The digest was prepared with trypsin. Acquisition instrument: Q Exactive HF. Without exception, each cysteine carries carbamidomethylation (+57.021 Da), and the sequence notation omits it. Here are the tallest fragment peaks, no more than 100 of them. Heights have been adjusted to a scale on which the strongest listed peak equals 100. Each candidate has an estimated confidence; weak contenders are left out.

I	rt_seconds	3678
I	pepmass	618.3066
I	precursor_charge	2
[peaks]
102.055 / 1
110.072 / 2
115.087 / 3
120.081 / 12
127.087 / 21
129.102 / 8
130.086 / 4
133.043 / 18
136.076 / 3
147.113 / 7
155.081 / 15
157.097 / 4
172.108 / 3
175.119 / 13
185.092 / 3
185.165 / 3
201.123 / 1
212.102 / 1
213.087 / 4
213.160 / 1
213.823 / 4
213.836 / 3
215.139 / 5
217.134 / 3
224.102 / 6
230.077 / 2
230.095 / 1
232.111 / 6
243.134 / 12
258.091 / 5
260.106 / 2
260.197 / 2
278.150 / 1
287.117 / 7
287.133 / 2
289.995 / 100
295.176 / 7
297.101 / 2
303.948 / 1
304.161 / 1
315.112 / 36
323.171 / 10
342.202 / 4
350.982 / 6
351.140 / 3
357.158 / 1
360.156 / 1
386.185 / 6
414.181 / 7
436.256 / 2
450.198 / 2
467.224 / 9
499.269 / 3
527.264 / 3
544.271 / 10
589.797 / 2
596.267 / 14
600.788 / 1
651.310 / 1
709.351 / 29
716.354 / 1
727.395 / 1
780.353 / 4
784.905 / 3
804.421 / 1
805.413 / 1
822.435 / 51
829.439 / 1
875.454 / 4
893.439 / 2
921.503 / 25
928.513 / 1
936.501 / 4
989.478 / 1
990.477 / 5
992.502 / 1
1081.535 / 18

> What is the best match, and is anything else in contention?
GPCVLLEYER (very high, 99%)

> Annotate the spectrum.
102.055 (E immonium), 127.087 (a2+), 133.043 (C(cam) immonium), 136.076 (Y immonium), 155.081 (b2+), 175.119 (y1+), 185.165 (int. VL-CO), 213.160 (int. VL), 215.139 (int. LE-CO), 230.095 (int. PC-CO), 232.111 (int. CV-CO), 243.134 (int. LE), 258.091 (int. PC), 260.106 (int. CV), 287.117 (a3+), 287.133 (y2-NH3+), 297.101 (b3-H2O+), 304.161 (y2+), 315.112 (b3+), 357.158 (int. PCV), 386.185 (a4+), 414.181 (b4+), 450.198 (y3-NH3+), 467.224 (y3+), 499.269 (a5+), 527.264 (b5+), 589.797 (y9++), 596.267 (y4+), 709.351 (y5+), 804.421 (y6-H2O+), 805.413 (y6-NH3+), 822.435 (y6+), 921.503 (y7+), 1081.535 (y8+)

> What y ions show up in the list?
y1, y2, y3, y4, y5, y6, y7, y8 and y9.

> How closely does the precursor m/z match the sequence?
We calculate m/z 618.3081, so the error is -2.4 ppm.

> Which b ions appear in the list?
b2, b3, b4 and b5.